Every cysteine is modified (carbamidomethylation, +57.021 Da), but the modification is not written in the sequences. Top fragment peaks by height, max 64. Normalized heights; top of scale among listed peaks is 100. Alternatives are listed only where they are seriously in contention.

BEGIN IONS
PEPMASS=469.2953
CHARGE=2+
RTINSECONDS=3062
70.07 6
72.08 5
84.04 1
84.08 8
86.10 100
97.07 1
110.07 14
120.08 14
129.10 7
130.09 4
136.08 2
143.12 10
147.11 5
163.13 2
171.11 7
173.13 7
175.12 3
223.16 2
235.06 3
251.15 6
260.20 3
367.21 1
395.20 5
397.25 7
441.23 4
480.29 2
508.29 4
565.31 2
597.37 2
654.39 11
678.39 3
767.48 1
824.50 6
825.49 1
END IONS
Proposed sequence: LGLGSIHLK (99%)
Chemical formula: C43H76N12O11; Mass error: +0.4 ppm; Explained intensity: 77%; Backbone bonds with an ion: 7 of 8; Order taken from the database: S5-I6
Annotated peaks: y1 +K (147.11), y2 +L (260.20), y3 +H (397.25), y5 +SI (597.37), y6 +G (654.39), y7 +L (767.48), y8 +G (824.50), b2 +LG (171.11), b7 (678.39), y1-H2O (129.10), y1-NH3 (130.09), a2 (143.12), int(IH-CO) (223.16), int(IH) (251.15), int(GSIH) (395.20), imm K-NH3 (84.08), imm L/I (86.10), imm H (110.07)

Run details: Species sampled: Arabidopsis thaliana. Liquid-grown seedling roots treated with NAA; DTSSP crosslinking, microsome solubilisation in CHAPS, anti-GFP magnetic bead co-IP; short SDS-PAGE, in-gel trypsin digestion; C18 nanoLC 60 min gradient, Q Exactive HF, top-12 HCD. The proteins had been digested by trypsin.